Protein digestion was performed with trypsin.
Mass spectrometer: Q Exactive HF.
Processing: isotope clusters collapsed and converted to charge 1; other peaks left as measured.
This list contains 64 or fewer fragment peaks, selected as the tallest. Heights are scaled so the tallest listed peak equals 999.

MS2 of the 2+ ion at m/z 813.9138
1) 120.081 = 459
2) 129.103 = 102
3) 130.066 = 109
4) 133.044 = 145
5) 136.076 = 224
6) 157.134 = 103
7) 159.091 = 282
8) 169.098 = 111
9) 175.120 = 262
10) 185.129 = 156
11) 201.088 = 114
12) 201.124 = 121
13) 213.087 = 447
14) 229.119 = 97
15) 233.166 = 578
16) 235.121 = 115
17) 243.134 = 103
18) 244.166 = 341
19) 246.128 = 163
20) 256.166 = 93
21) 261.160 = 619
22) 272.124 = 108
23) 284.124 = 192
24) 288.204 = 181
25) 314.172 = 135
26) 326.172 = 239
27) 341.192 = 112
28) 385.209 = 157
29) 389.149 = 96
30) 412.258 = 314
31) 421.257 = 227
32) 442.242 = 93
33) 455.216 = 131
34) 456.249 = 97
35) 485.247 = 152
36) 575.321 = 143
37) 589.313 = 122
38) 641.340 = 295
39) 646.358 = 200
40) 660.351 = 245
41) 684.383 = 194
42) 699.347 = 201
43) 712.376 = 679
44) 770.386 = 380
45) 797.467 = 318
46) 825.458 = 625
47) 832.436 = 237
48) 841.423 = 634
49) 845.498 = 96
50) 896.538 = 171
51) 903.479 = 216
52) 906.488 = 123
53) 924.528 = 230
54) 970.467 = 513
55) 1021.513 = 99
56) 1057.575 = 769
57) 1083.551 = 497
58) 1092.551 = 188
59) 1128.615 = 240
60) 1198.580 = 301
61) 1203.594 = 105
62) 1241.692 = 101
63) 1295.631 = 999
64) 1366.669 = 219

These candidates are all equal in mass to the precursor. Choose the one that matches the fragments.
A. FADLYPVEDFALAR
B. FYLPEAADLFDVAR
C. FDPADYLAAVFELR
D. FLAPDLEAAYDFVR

Option D: FLAPDLEAAYDFVR. Count the b and y ions that match: 1 for A, 2 for B, 2 for C and 11 for D.

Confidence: 99%
Identified fragments:
- y1, 175.120
- y3, 421.257
- y5, 699.347
- y6, 770.386
- y7, 841.423
- y8, 970.467
- y9, 1083.551
- y10, 1198.580
- y11, 1295.631
- y12, 1366.669
- b2, 261.160
- a2, 233.166
- int. EAA, 272.124
- int. APD, 284.124
- int. LEA, 314.172
- int. PDL, 326.172
- int. LEAA, 385.209
- int. PDLE, 455.216
- immonium F, 120.081
- immonium Y, 136.076